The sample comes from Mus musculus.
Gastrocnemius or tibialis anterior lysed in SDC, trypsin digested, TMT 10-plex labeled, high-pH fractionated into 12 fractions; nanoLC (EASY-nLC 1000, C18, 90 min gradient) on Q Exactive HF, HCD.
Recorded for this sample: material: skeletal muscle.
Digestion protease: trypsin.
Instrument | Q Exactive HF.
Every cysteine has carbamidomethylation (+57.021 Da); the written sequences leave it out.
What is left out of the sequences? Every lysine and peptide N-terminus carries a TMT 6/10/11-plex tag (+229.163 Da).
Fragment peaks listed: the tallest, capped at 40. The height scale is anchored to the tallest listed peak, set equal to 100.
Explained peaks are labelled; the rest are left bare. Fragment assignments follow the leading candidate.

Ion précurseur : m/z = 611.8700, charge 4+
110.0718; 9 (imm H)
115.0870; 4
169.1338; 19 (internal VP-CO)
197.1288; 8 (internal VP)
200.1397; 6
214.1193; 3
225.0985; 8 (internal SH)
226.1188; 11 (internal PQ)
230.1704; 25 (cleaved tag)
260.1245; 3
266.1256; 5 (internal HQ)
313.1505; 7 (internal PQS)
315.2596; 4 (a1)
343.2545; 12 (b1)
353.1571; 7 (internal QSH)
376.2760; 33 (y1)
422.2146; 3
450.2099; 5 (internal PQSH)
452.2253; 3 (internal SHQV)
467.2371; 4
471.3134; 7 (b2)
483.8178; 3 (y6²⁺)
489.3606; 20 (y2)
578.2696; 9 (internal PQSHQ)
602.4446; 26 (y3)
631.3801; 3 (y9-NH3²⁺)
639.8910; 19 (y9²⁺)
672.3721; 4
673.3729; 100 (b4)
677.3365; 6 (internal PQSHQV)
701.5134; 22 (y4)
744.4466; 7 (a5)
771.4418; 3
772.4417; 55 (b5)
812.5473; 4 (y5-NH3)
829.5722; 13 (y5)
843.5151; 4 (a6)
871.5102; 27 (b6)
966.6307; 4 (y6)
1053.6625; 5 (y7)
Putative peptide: LQSDVVVPVPQSHQVLIK (strong)
Elemental formula: C106[13C]8H192N26[15N]2O30
Theoretical neutral mass: 2443.4568 Da
Bonds covered: 13 of 17
From protein: Quinone oxidoreductase (Cryz, P47199)
Protein positions: 24-41
Taxon: Mus musculus
Observed mass: 2443.451 Da